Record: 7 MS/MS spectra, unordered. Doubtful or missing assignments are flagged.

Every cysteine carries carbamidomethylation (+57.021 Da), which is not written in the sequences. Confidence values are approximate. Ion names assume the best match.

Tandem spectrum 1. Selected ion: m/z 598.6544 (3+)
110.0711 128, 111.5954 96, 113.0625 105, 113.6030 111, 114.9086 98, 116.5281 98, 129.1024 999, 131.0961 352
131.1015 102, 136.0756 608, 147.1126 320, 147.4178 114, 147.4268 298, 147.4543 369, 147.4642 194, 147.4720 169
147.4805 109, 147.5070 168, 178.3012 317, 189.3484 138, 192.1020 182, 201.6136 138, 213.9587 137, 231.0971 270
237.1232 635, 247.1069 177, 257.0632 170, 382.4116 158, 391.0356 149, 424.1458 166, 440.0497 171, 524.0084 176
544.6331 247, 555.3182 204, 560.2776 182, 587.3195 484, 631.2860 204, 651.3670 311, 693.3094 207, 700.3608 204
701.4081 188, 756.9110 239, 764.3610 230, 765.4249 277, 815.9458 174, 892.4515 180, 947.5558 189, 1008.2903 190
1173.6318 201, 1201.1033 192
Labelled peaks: -
Interpretation: unknown

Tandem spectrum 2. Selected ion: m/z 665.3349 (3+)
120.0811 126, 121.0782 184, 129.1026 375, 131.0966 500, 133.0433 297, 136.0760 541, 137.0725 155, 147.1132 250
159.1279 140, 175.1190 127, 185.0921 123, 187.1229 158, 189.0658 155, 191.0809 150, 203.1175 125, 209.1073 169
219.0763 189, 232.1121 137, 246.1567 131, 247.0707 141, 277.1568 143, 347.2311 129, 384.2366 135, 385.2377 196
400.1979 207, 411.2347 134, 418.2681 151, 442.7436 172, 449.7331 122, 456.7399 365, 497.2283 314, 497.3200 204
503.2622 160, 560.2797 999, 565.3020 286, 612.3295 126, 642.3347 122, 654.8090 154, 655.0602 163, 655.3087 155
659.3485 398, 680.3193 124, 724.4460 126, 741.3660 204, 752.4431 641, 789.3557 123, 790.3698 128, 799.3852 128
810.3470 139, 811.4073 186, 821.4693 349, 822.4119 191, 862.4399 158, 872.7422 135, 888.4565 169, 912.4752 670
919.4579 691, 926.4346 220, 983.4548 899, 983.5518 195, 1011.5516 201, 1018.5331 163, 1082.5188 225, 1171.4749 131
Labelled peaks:
| m/z | ion |
|---|---|
| 147.1132 | y1 +K |
| 347.2311 | y3 +TV |
| 418.2681 | y4 +A |
| 565.3020 | y5 +M[Oxidation] |
| 811.4073 | y7 +M[Oxidation]V |
| 926.4346 | y8 +D |
| 983.4548 | y9 +G |
| 1082.5188 | y10 +V |
| 384.2366 | b3 +LNR |
| 497.3200 | b4 +L |
| 752.4431 | b7 +PSA |
| 912.4752 | b8 +C |
| 456.7399 | b8^2 |
| 1011.5516 | b9 +V |
| 129.1026 | y1-H2O |
| 862.4399 | y8-CH4SO |
| 919.4579 | y9-CH4SO |
| 1018.5331 | y10-CH4SO |
| 724.4460 | a7 |
| 983.5518 | a9 |
| 133.0433 | Imm-C(cam) |
Interpretation: LNRLPSACVGDM[Oxidation]VM[Oxidation]ATVK
Estimated confidence: almost certain
Could also be: nothing close
Modified residues: oxidation on M12 and oxidation on M14
Formula: C82H144N24O27S3

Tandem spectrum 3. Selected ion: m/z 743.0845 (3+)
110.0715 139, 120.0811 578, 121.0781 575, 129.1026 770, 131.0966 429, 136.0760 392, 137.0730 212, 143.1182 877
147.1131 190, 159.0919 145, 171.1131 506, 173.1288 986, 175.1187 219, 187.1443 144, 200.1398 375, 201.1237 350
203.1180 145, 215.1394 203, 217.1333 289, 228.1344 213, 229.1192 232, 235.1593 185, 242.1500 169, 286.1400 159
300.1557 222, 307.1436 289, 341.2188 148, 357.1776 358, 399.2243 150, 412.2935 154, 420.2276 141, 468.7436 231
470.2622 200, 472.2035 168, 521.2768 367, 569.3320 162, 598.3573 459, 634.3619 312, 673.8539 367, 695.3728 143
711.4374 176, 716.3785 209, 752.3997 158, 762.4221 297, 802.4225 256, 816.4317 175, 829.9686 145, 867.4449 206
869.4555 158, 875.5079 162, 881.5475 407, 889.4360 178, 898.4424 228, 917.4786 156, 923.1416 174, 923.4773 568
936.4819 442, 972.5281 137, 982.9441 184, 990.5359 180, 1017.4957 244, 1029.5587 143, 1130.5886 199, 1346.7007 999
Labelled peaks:
| m/z | ion |
|---|---|
| 147.1131 | y1 +K |
| 307.1436 | y2 +C |
| 420.2276 | y3 +L |
| 521.2768 | y4 +T |
| 634.3619 | y5 +I |
| 762.4221 | y6 +Q |
| 875.5079 | y7 +L |
| 990.5359 | y8 +D |
| 1346.7007 | y12 |
| 673.8539 | y12^2 |
| 829.9686 | y15^2 +AKI |
| 972.5281 | y18^2 +DAV |
| 171.1131 | b2 +GI |
| 399.2243 | b4 +ID |
| 470.2622 | b5 +A |
| 569.3320 | b6 +V |
| 881.5475 | b9 +AKI |
| 129.1026 | y1-H2O |
| 143.1182 | a2 |
| 242.1500 | internal-AVA |
| 286.1400 | internal-DAV |
| 300.1557 | internal-IDA |
| 357.1776 | internal-DLQ |
| 412.2935 | internal-VAKI |
| 472.2035 | internal-PGTTD |
Interpretation: GIIDAVAKIPGTTDLQITLCK
Estimated confidence: almost certain
Could also be: nothing close
Modified residues: only the fixed ones
Formula: C98H171N25O31S

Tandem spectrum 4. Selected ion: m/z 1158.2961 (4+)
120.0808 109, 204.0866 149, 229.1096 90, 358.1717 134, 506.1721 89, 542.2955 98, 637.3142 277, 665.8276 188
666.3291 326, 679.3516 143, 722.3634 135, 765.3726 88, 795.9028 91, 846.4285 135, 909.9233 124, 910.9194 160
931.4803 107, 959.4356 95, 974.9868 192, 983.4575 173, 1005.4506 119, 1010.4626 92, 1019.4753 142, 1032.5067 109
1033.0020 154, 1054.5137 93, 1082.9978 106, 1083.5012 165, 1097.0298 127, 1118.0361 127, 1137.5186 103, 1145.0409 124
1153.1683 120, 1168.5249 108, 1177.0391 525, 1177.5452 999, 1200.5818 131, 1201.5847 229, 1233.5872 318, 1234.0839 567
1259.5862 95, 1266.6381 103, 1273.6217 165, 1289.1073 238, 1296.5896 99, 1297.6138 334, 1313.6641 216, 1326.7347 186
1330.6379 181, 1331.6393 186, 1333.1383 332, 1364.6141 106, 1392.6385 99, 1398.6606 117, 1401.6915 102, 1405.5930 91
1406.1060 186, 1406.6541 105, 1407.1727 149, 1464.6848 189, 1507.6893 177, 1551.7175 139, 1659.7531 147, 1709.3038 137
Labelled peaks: -
Interpretation: no reliable match

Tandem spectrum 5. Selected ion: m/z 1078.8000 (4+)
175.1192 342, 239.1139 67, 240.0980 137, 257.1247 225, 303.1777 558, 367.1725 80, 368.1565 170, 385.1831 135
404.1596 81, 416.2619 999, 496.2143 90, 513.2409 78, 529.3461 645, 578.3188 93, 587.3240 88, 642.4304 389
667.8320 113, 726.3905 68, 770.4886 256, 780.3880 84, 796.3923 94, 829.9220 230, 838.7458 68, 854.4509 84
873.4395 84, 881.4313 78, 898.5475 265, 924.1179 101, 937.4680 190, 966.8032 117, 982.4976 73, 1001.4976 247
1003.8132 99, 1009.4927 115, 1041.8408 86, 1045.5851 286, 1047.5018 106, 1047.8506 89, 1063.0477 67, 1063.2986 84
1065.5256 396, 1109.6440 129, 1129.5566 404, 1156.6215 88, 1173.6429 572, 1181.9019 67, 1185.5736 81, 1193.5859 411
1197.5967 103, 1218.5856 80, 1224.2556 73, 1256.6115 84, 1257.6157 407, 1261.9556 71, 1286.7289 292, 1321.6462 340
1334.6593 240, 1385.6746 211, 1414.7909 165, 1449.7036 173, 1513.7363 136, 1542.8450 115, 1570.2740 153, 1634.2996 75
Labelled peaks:
| m/z | ion |
|---|---|
| 175.1192 | y1 +R |
| 303.1777 | y2 +Q |
| 416.2619 | y3 +L |
| 529.3461 | y4 +L |
| 642.4304 | y5 +L |
| 770.4886 | y6 +Q |
| 898.5475 | y7 +Q |
| 1045.5851 | y8 +M[Oxidation] |
| 1173.6429 | y9 +Q |
| 587.3240 | y9^2 |
| 1286.7289 | y10 +I |
| 1414.7909 | y11 +Q |
| 1542.8450 | y12 +Q |
| 726.3905 | b6 |
| 854.4509 | b7 +Q |
| 1197.5967 | b10 +QSQ |
| 1334.6593 | b11 +H |
| 667.8320 | b11^2 |
| 780.3880 | b13^2 +PQ |
| 829.9220 | b14^2 +V |
| 873.4395 | b15^2 +S |
| 937.4680 | b16^2 +Q |
| 1001.4976 | b17^2 +Q |
| 1065.5256 | b18^2 +Q |
| 1129.5566 | b19^2 +Q |
| 1193.5859 | b20^2 +Q |
| 1257.6157 | b21^2 +Q |
| 838.7458 | b21^3 |
| 1321.6462 | b22^2 +Q |
| 881.4313 | b22^3 |
| 1385.6746 | b23^2 +Q |
| 924.1179 | b23^3 |
| 1449.7036 | b24^2 +Q |
| 966.8032 | b24^3 |
| 1513.7363 | b25^2 +Q |
| 1009.4927 | b25^3 |
| 1570.2740 | b26^2 +I |
| 1634.2996 | b27^2 +Q |
| 1224.2556 | b30^3 +M[Oxidation]QQ |
| 1261.9556 | b31^3 +L |
| 1109.6440 | y9-CH4SO |
| 1156.6215 | y9-NH3 |
| 257.1247 | internal-QQ |
| 385.1831 | internal-QQQ |
| 404.1596 | internal-QM[Oxidation]Q |
| 513.2409 | internal-QQQQ |
Interpretation: AREQQLQQSQHPQVSQQQQQQQQQQIQM[Oxidation]QQLLLQR
Estimated confidence: almost certain
Could also be: nothing close
Modified residues: oxidation on M28
Formula: C177H295N63O61S

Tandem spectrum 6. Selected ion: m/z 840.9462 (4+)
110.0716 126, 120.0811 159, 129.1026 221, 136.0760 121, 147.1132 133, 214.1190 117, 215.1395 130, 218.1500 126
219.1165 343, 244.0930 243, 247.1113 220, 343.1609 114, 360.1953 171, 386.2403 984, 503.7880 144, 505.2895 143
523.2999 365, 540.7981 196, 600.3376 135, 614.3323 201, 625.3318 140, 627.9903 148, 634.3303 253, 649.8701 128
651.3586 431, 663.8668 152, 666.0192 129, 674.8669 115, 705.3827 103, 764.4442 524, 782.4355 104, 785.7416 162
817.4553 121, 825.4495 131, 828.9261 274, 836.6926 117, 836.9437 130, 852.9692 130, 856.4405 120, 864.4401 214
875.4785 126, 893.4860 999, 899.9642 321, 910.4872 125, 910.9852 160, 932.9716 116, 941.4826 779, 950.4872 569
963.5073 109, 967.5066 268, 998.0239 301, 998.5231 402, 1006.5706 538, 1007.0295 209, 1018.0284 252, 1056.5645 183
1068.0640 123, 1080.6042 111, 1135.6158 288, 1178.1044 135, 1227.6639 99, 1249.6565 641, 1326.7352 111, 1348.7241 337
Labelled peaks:
| m/z | ion |
|---|---|
| 147.1132 | y1 +K |
| 218.1500 | y2 +A |
| 386.2403 | y4 +PA |
| 523.2999 | y5 +H |
| 651.3586 | y6 +Q |
| 764.4442 | y7 +I |
| 893.4860 | y8 +E |
| 1006.5706 | y9 +L |
| 503.7880 | y9^2 |
| 1135.6158 | y10 +E |
| 1249.6565 | y11 +N |
| 625.3318 | y11^2 |
| 1348.7241 | y12 +V |
| 674.8669 | y12^2 |
| 817.4553 | y15^2 +ATI |
| 852.9692 | y16^2 +A |
| 910.4872 | y17^2 +D |
| 1018.0284 | y19^2 +TN |
| 247.1113 | b2 +M[Oxidation]V |
| 360.1953 | b3 +I |
| 967.5066 | b8 |
| 540.7981 | b9^2 +L |
| 1227.6639 | b10 +F |
| 614.3323 | b10^2 |
| 1326.7352 | b11 +V |
| 663.8668 | b11^2 |
| 828.9261 | b14^2 +TND |
| 864.4401 | b15^2 +A |
| 899.9642 | b16^2 +A |
| 950.4872 | b17^2 +T |
| 1007.0295 | b18^2 +I |
| 1056.5645 | b19^2 +V |
| 1178.1044 | b21^2 +NE |
| 785.7416 | b21^3 |
| 129.1026 | y1-H2O |
| 634.3303 | y6-NH3 |
| 875.4785 | y8-H2O |
| 705.3827 | b12-H2O^2 |
| 941.4826 | b17-H2O^2 |
| 998.0239 | b18-H2O^2 |
| 998.5231 | b18-NH3^2 |
| 219.1165 | a2 |
| 836.6926 | p-NH3^4 |
| 214.1190 | internal-VN |
| 215.1395 | internal-TI |
| 244.0930 | internal-NE |
| 343.1609 | internal-VNE |
| 110.0716 | Imm-H |
| 120.0811 | Imm-F |
| 836.9437 | p-NH3^4 iso1 |
| 910.9852 | y17^2 iso1 |
Interpretation: M[Oxidation]VINHLDKLFVTNDAATIVNELEIQHPAAK
Estimated confidence: almost certain
Could also be: nothing close
Modified residues: oxidation on M1
Formula: C149H242N40O46S

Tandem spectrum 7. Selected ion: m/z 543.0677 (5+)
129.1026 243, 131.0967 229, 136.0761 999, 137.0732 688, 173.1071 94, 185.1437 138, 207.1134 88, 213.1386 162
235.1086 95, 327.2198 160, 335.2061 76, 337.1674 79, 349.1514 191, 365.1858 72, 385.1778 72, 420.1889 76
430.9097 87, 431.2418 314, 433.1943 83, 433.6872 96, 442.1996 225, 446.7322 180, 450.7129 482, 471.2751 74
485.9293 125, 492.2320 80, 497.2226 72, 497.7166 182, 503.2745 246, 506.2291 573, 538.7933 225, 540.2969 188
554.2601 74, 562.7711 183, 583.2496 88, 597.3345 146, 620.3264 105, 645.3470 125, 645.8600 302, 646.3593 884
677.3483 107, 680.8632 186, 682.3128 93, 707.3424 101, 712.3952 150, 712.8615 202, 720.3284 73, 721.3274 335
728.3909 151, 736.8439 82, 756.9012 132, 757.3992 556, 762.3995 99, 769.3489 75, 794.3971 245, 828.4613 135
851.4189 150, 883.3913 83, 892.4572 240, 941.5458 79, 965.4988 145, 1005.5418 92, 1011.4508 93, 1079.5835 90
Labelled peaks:
| m/z | ion |
|---|---|
| 365.1858 | y3 +AM[Oxidation]K |
| 707.3424 | y6 +DVQ |
| 892.4572 | y8 +GK |
| 446.7322 | y8^2 |
| 1005.5418 | y9 +I |
| 503.2745 | y9^2 |
| 538.7933 | y10^2 +A |
| 620.3264 | y11^2 +Y |
| 677.3483 | y12^2 +N |
| 712.8615 | y13^2 +A |
| 794.3971 | y14^2 +Y |
| 583.2496 | b5 |
| 682.3128 | b6 +V |
| 769.3489 | b7 +S |
| 385.1778 | b7^2 |
| 883.3913 | b8 +N |
| 442.1996 | b8^2 |
| 1011.4508 | b9 +Q |
| 506.2291 | b9^2 |
| 562.7711 | b10^2 +L |
| 736.8439 | b13^2 +YAN |
| 129.1026 | y1-H2O |
| 828.4613 | y8-CH4SO |
| 941.5458 | y9-CH4SO |
| 471.2751 | y9-CH4SO^2 |
| 645.3470 | y12-CH4SO^2 |
| 680.8632 | y13-CH4SO^2 |
| 762.3995 | y14-CH4SO^2 |
| 433.1943 | b8-H2O^2 |
| 433.6872 | b8-NH3^2 |
| 497.2226 | b9-H2O^2 |
| 497.7166 | b9-NH3^2 |
| 554.2601 | b10-NH3^2 |
| 349.1514 | internal-YAN |
| 420.1889 | internal-ANYA |
| 136.0761 | Imm-Y |
Interpretation: KDHSDVSNQLYANYAIGKDVQAM[Oxidation]K
Estimated confidence: almost certain
Could also be: nothing close
Modified residues: oxidation on M23
Formula: C116H183N33O40S

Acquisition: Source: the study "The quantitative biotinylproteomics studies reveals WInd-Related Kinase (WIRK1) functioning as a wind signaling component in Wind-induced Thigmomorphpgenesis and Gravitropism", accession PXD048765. The sample was sourced from Arabidopsis thaliana. Mass spectrometer used: Orbitrap Fusion Lumos.